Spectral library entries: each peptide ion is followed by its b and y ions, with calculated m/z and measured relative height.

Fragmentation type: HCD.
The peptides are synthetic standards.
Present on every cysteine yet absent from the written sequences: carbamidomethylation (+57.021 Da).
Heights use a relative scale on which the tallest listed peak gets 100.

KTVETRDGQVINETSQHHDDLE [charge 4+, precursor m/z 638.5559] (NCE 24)
• 764.36 | 100 (b20(3+))
• 148.06 | 89 (y1)
• 808.37 | 84 (y21(3+))
• 802.05 | 68 (b21(3+))
• 614.34 | 42 (b11(2+))
• 774.69 | 28 (y20(3+))
• 261.14 | 25 (y2)
• 735.88 | 22 (b13(2+))
• 698.65 | 19 (y18(3+))
• 557.80 | 18 (b10(2+))
• 541.23 | 17 (y9(2+))
• 726.02 | 15 (b19(3+))
• 671.36 | 13 (b12(2+))
• 980.41 | 9 (y8)
• 741.67 | 8 (y19(3+))
• 458.26 | 8 (b4)
• 687.68 | 8 (b18(3+))
• 508.26 | 7 (b9(2+))
• 628.26 | 6 (y5)
• 230.15 | 6 (b2)
• 490.92 | 6 (b13(3+))
• 786.40 | 5 (b14(2+))
• 1081.45 | 5 (y9)
• 491.20 | 4 (y4)
• 490.71 | 4 (y8(2+))
• 719.32 | 4 (y12(2+))
• 415.72 | 3 (b7(2+))
• 893.37 | 3 (y7)
• 524.61 | 3 (b14(3+))
• 605.75 | 3 (y10(2+))
• 1324.54 | 3 (y11)
• 641.99 | 3 (b17(3+))
• 768.85 | 2 (y13(2+))
• 962.48 | 2 (b17(2+))
• 383.16 | 2 (y6(2+))
• 376.17 | 2 (y3)
• 829.92 | 2 (b15(2+))
• 358.21 | 2 (b6(2+))

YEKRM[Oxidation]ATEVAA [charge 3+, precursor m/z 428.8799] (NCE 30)
• 513.24 | 100 (b8(2+))
• 161.09 | 51 (y2)
• 562.77 | 44 (b9(2+))
• 293.11 | 26 (b2)
• 1025.47 | 13 (b8)
• 448.72 | 12 (b7(2+))
• 598.29 | 8 (b10(2+))
• 795.38 | 5 (b6)
• 398.19 | 3 (b6(2+))
• 896.43 | 2 (b7)
• 577.31 | 2 (b4)

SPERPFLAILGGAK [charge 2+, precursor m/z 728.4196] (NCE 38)
• 898.48 | 100 (b8)
• 332.19 | 100 (y4)
• 147.11 | 77 (y1)
• 1011.56 | 74 (b9)
• 445.28 | 55 (y5)
• 445.28 | 55 (y9(2+))
• 275.17 | 49 (y3)
• 218.15 | 44 (y2)
• 449.74 | 42 (b8(2+))
• 470.24 | 34 (b4)
• 1238.69 | 25 (b12)
• 827.44 | 20 (b7)
• 1124.65 | 20 (b10)
• 986.60 | 17 (y10)
• 1181.67 | 16 (b11)
• 414.22 | 14 (b7(2+))
• 506.28 | 12 (b9(2+))
• 1309.73 | 11 (b13)
• 714.36 | 11 (b6)
• 558.36 | 11 (y6)
• 571.86 | 9 (y11(2+))
• 629.40 | 9 (y7)
• 185.09 | 8 (b2)
• 314.13 | 5 (b3)
• 684.90 | 5 (y13(2+))
• 742.48 | 4 (y8)
• 889.55 | 2 (y9)
• 636.38 | 2 (y12(2+))
• 562.83 | 2 (b10(2+))
• 493.81 | 2 (y10(2+))
• 1271.75 | 1 (y12)
• 591.34 | 1 (b11(2+))

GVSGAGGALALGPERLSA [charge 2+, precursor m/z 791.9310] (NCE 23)
• 729.39 | 100 (y7)
• 842.47 | 44 (y8)
• 913.51 | 43 (y9)
• 854.47 | 42 (b11)
• 703.89 | 37 (b16(2+))
• 713.89 | 34 (y16(2+))
• 747.41 | 33 (b17(2+))
• 672.37 | 32 (y6)
• 670.35 | 31 (b9)
• 670.37 | 31 (y15(2+))
• 1211.67 | 28 (y13)
• 741.39 | 27 (b10)
• 1026.59 | 26 (y10)
• 372.19 | 16 (b5)
• 557.27 | 15 (b8)
• 911.49 | 14 (b12)
• 647.35 | 14 (b15(2+))
• 1154.65 | 12 (y12)
• 429.21 | 6 (b6)
• 1097.63 | 6 (y11)
• 446.27 | 5 (y4)
• 486.23 | 3 (b7)
• 1282.71 | 3 (y14)
• 157.10 | 3 (b2)
• 1339.73 | 3 (y15)
• 1426.76 | 3 (y16)
• 290.17 | 3 (y3)
• 1137.59 | 2 (b14)
• 244.13 | 2 (b3)
• 641.86 | 2 (y14(2+))
• 1293.69 | 2 (b15)
• 606.34 | 2 (y13(2+))
• 301.15 | 2 (b4)
• 177.09 | 2 (y2)
• 763.42 | 1 (y17(2+))
• 575.31 | 1 (y5)
• 1008.55 | 1 (b13)

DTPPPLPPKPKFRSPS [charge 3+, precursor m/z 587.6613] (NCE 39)
• 570.83 | 100 (y10(2+))
• 818.45 | 40 (y7)
• 724.42 | 31 (y13(2+))
• 1140.65 | 15 (y10)
• 675.90 | 14 (y12(2+))
• 409.73 | 14 (y7(2+))
• 1043.60 | 10 (y9)
• 522.30 | 10 (y9(2+))
• 473.78 | 9 (y8(2+))
• 217.08 | 9 (b2)
• 593.30 | 8 (y5)
• 106.05 | 6 (y1)
• 721.40 | 5 (y6)
• 627.37 | 5 (y11(2+))
• 946.55 | 4 (y8)
• 203.10 | 3 (y2)
• 1350.79 | 2 (y12)
• 772.95 | 2 (y14(2+))
• 361.20 | 1 (y6(2+))
• 314.13 | 1 (b3)
• 446.24 | 1 (y4)
• 290.13 | 1 (y3)

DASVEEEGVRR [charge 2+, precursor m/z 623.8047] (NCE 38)
• 175.12 | 100 (y1)
• 566.29 | 86 (y10(2+))
• 187.07 | 79 (b2)
• 274.10 | 75 (b3)
• 373.20 | 37 (y6(2+))
• 308.68 | 35 (y5(2+))
• 530.77 | 27 (y9(2+))
• 437.72 | 13 (y7(2+))
• 487.31 | 11 (y4)
• 487.26 | 11 (y8(2+))
• 874.44 | 9 (y7)
• 616.35 | 7 (y5)
• 745.40 | 6 (y6)
• 1072.49 | 4 (b10)
• 502.21 | 3 (b5)
• 973.51 | 2 (y8)
• 1060.54 | 2 (y9)
• 631.26 | 1 (b6)
• 430.29 | 1 (y3)
• 760.30 | 1 (b7)
• 916.39 | 1 (b9)

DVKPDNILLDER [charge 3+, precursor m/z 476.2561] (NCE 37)
• 304.16 | 100 (y2)
• 532.27 | 42 (y4)
• 645.36 | 30 (y5)
• 175.12 | 22 (y1)
• 669.32 | 19 (b6)
• 419.19 | 19 (y3)
• 782.40 | 7 (b7)
• 555.28 | 4 (b5)
• 215.10 | 3 (b2)
• 343.20 | 2 (b3)
• 758.44 | 1 (y6)
• 335.16 | 1 (b6(2+))
• 1084.56 | 1 (y9)
• 266.64 | 1 (y4(2+))
• 895.49 | 1 (b8)
• 872.48 | 1 (y7)
• 606.83 | 1 (y10(2+))
• 987.51 | 1 (y8)

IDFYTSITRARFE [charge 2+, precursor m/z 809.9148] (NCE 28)
• 695.86 | 100 (y11(2+))
• 662.85 | 10 (b11(2+))
• 376.19 | 5 (b3)
• 736.39 | 3 (b12(2+))
• 229.12 | 3 (b2)
• 522.27 | 2 (y4)
• 753.37 | 2 (y12(2+))
• 295.13 | 2 (y2)
• 622.33 | 2 (y10(2+))
• 779.42 | 1 (y6)
• 490.27 | 1 (y8(2+))
• 540.79 | 1 (y9(2+))
• 678.37 | 1 (y5)
• 539.25 | 1 (b4)
• 451.23 | 1 (y3)
• 1097.56 | 1 (b9)
• 1080.58 | 1 (y9)
• 148.06 | 1 (y1)
• 1168.60 | 1 (b10)
• 727.33 | 1 (b6)
• 446.75 | 1 (y7(2+))

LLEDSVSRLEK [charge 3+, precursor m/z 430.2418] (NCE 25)
• 531.77 | 100 (y9(2+))
• 588.32 | 61 (y10(2+))
• 227.18 | 14 (b2)
• 467.25 | 14 (y8(2+))
• 409.74 | 7 (y7(2+))
• 632.37 | 6 (y5)
• 147.11 | 5 (y1)
• 933.50 | 4 (y8)
• 818.47 | 4 (y7)
• 731.44 | 1 (y6)
• 276.16 | 1 (y2)
• 545.34 | 1 (y4)

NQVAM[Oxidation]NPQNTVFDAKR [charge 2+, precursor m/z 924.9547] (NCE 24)
• 1175.62 | 100 (y10)
• 243.11 | 60 (b2)
• 1289.66 | 46 (y11)
• 754.37 | 43 (y13(2+))
• 1507.73 | 43 (y13)
• 342.18 | 39 (b3)
• 803.90 | 39 (y14(2+))
• 674.29 | 31 (b6)
• 374.25 | 26 (y3)
• 413.21 | 24 (b4)
• 636.35 | 23 (y5)
• 175.12 | 23 (y1)
• 1436.70 | 22 (y12)
• 560.25 | 20 (b5)
• 836.46 | 13 (y7)
• 489.28 | 12 (y4)
• 1475.66 | 11 (b13)
• 735.41 | 8 (y6)
• 950.51 | 8 (y8)
• 1606.80 | 8 (y14)
• 303.21 | 7 (y2)
• 899.40 | 7 (b8)
• 718.85 | 6 (y12(2+))
• 1674.79 | 6 (b15)
• 1078.56 | 5 (y9)
• 1213.56 | 5 (b11)
• 1114.49 | 5 (b10)

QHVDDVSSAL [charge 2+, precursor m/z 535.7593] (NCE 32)
• 595.25 | 100 (b5)
• 132.10 | 87 (y1)
• 694.32 | 66 (b6)
• 203.14 | 65 (y2)
• 868.38 | 23 (b8)
• 266.12 | 21 (b2)
• 365.19 | 21 (b3)
• 347.66 | 18 (b6(2+))
• 939.42 | 16 (b9)
• 781.35 | 15 (b7)
• 298.13 | 11 (b5(2+))
• 290.17 | 7 (y3)
• 480.22 | 6 (b4)
• 391.18 | 3 (b7(2+))
• 377.20 | 2 (y4)